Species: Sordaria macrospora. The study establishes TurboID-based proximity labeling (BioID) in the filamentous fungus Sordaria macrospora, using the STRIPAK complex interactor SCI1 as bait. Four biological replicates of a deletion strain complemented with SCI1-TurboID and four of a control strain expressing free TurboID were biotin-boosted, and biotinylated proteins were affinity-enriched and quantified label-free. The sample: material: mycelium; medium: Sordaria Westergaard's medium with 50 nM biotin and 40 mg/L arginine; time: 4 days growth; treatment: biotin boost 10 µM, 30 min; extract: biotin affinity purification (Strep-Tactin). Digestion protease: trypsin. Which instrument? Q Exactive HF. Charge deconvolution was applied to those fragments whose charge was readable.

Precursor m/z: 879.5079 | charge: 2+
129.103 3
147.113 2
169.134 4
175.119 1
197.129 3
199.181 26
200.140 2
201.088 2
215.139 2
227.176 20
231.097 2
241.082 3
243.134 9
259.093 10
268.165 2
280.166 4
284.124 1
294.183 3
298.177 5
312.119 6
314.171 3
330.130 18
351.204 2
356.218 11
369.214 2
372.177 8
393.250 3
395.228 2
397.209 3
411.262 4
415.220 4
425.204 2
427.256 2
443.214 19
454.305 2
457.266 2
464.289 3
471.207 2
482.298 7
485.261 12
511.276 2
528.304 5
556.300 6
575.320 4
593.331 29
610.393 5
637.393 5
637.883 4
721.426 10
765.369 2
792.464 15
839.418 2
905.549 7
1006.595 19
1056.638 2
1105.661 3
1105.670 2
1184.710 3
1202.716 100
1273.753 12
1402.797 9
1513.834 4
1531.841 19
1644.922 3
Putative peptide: IIEEAPVTIAKPTTFK
Confidence in the match: 0.99
Close rivals: none close
Modifications: none
Calculated mass: 1756.9975 Da
Mass error: +2.1 ppm
Bonds covered: 14 of 15
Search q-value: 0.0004
Protein: Biotin carboxylase (SMACR_09567, A0A8S8ZG96)
Protein positions: 320-335
Organism: Sordaria macrospora
Measured neutral mass: 1757.001 Da
Explained peaks: y11+ at 1202.716, y5+ at 593.331, a2+ at 199.181, b2+ at 227.176, y9+ at 1006.595, y14+ at 1531.841, int(IEEA) at 443.214, int(EEA) at 330.130, y7+ at 792.464, y12+ at 1273.753, b4+ at 485.261, b3+ at 356.218, y6+ at 721.426, int(EE) at 259.093, y13+ at 1402.797, int(IE) at 243.134, int(IEE) at 372.177, y8+ at 905.549, int(PVTIA) at 482.298, b5+ at 556.300, int(EEA-H2O) at 312.119, int(PVT) at 298.177, int(PVTIAK) at 610.393, a5+ at 528.304, y5-H2O+ at 575.320, int(PVTI) at 411.262, int(PVT-H2O) at 280.166, y14-H2O+ at 1513.834, int(PV-CO) at 169.134, int(PV) at 197.129, y11-H2O+ at 1184.710, y10+ at 1105.661, y1-H2O+ at 129.103, int(EAPV) at 397.209, y15+ at 1644.922, int(EE-H2O) at 241.082, y2+ at 294.183, a4+ at 457.266, y1+ at 147.113, int(TI) at 215.139, int(EA) at 201.088, int(APVT) at 369.214, int(AK) at 200.140, y3+ at 395.228, int(EE-CO) at 231.097, int(APV) at 268.165